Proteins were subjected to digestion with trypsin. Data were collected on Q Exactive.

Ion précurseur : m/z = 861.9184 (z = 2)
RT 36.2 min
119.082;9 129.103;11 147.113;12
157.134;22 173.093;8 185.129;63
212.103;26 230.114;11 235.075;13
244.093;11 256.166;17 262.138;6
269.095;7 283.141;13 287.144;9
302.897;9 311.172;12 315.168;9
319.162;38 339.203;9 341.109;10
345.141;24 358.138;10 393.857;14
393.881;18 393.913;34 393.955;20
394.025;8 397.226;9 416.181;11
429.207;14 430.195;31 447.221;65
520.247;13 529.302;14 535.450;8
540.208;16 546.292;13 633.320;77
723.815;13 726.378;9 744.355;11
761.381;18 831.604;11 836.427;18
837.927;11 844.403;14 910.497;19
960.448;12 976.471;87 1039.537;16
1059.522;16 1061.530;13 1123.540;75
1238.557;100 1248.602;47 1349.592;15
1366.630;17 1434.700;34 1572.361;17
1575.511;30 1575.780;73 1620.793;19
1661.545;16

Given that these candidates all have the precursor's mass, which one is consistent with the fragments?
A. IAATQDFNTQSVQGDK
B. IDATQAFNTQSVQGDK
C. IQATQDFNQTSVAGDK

A, sequence IAATQDFNTQSVQGDK.

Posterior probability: 0.99
Ions assigned: 129.103: y1-H2O; 147.113: y1; 157.134: a2; 173.093: int(AT); 185.129: b2; 212.103: int(TQ-H2O); 230.114: int(TQ); 244.093: int(QD); 256.166: b3; 262.138: y2; 315.168: int(QSV); 319.162: y3; 339.203: b4-H2O; 345.141: int(TQD); 416.181: int(ATQD); 429.207: y4-H2O; 430.195: y4-NH3; 447.221: y4; 546.292: y5; 633.320: y6; 744.355: y7-NH3; 761.381: y7; 976.471: y9; 1123.540: y10; 1238.557: y11; 1349.592: y12-NH3; 1366.630: y12